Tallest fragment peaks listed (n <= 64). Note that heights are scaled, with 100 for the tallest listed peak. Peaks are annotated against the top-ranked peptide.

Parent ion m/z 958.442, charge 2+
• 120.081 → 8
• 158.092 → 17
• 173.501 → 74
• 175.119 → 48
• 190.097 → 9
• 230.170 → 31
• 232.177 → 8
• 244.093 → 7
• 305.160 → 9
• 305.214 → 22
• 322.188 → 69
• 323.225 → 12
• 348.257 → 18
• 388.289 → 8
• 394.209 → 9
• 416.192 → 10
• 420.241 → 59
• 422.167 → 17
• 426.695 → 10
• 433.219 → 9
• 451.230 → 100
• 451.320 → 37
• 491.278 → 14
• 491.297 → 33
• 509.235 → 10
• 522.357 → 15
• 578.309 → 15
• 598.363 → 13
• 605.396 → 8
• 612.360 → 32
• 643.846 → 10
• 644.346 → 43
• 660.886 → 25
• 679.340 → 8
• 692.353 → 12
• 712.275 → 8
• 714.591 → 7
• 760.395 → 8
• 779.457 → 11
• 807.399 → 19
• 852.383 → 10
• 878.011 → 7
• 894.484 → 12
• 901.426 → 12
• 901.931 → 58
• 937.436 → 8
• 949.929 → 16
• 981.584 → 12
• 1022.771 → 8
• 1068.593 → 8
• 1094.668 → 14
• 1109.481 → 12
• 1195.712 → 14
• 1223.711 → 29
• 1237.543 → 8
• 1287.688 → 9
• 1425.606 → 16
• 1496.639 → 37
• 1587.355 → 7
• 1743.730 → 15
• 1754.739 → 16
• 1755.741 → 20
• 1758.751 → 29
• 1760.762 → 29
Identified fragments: 175.119 y1; 322.188 y2; 451.230 y3; 679.340 y5; 807.399 y6; 1425.606 y11; 1496.639 y12; 420.241 b1; 491.278 b2; 578.309 b3; 692.353 b4; 852.383 b5; 1109.481 b7; 1237.543 b8; 158.092 y1-NH3; 305.160 y2-NH3; 433.219 y3-H2O; 949.929 precursor-NH3++; 120.081 imm. F; 305.214 whole tag
Proposed peptide: [TMTpro]-DASNC[Carbamidomethyl]QEQLDEFR (0.99)
Monoisotopic mass: 1914.8702 Da; Source protein: Microtubule-actin cross-linking factor 1 (Macf1, D3ZHV2); Residues whose order the peaks leave open: Q6-E7, L9-D10

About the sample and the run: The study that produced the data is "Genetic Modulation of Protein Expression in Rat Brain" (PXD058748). The specimen is from Rattus norvegicus. The sample: material: whole brain. Digestion: trypsin. The mass spectrometer used was Orbitrap Fusion, with HCD as the fragmentation method.